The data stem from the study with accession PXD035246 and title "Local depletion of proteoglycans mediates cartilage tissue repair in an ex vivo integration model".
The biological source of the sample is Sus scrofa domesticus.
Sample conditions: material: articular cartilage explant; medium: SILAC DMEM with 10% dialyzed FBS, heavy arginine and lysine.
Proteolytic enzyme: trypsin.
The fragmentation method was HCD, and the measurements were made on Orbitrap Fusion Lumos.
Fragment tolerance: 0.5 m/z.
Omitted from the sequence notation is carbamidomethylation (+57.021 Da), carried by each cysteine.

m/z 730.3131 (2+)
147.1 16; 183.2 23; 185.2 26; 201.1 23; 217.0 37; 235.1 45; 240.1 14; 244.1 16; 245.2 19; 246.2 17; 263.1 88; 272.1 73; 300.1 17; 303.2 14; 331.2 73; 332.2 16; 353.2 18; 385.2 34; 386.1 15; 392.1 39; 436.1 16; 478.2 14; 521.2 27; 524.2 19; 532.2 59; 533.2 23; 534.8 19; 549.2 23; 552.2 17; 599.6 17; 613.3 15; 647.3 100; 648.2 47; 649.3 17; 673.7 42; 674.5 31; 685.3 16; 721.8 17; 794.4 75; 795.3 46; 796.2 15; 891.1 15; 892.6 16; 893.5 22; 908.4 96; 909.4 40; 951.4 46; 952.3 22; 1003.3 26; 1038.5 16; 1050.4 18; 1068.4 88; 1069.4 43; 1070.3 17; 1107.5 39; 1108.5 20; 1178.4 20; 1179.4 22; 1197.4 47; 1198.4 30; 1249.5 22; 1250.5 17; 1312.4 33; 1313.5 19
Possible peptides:
* FDECNFDFISR(+10) (99%)
Calculated mass: 1458.6113 Da
Error: +0.2 ppm
Explained intensity: 57%
Backbone bonds with an ion: 10 of 10
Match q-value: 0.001
Organism: Sus scrofa
Interpreted peaks: 185.2 y(1), 272.1 y(2), 385.2 y(3), 532.2 y(4), 647.3 y(5), 794.4 y(6), 908.4 y(7), 1068.4 y(8), 534.8 y(8)^2, 1197.4 y(9), 1312.4 y(10), 263.1 b(2), 392.1 b(3), 552.2 b(4), 1050.4 y(8)-H2O, 245.2 b(2)-H2O, 235.1 a(2), 524.2 a(4), 533.2 y(4) isotope, 648.2 y(5) isotope, 795.3 y(6) isotope, 909.4 y(7) isotope, 1069.4 y(8) isotope, 1198.4 y(9) isotope, 1313.5 y(10) isotope